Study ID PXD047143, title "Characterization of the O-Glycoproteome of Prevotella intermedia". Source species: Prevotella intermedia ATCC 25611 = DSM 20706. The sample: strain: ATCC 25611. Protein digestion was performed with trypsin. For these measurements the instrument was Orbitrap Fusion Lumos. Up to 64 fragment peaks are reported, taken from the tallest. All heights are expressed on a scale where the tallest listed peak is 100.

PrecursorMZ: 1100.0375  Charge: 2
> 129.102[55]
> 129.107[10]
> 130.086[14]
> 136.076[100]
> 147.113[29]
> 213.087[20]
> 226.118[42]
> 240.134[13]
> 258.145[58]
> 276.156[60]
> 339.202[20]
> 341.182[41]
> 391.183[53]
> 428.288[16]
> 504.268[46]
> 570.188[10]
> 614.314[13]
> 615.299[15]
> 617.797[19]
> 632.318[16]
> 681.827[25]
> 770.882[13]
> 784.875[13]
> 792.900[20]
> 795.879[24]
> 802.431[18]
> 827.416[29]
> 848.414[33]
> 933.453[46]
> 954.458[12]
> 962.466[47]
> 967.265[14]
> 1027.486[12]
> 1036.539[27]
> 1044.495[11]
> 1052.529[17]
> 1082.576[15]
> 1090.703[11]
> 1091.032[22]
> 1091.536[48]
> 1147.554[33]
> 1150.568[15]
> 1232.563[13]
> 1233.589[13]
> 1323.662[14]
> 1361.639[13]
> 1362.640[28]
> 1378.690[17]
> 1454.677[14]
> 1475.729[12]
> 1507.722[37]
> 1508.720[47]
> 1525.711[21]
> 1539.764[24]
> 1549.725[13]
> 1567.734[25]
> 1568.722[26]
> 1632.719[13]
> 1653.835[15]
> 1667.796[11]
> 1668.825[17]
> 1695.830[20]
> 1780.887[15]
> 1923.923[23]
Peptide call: IGYPDKW(+15.99)RDYSGLQIDEK (prob. 90%)
Mods: oxidation on W7 | Elemental formula: C99H147N25O32 | Backbone bonds with an ion: 12 of 17 | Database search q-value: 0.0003 | Observed mass: 2198.060 Da | Residues whose order the peaks leave open: I1-Y3, P4-D5, R8-D9, Y10-S11
Peaks accounted for: imm. Y at 136.08 | y2 at 276.16 | y2-H2O at 258.15 | y1-H2O at 129.10 | y3 at 391.18 | p-NH3++ at 1091.54 | y12-NH3 at 1508.72 | b16++ at 962.47 | y15++ at 933.45 | y4 at 504.27 | internal PDK at 341.18 | y12-H2O at 1507.72 | b9 at 1147.55 | b14++ at 848.41 | y13++ at 827.42 | y1 at 147.11 | b13 at 1567.73 | a13 at 1539.76 | b16 at 1923.92 | p-H2O++ at 1091.03 | y12 at 1525.71 | b14 at 1695.83 | internal PD at 213.09 | y7 at 802.43 | y9 at 1052.53 | y5 at 632.32 | y5-NH3 at 615.30 | y13 at 1653.84 | y11 at 1323.66 | y1-NH3 at 130.09 | b12 at 1454.68 | b13-H2O at 1549.73 | y5-H2O at 614.31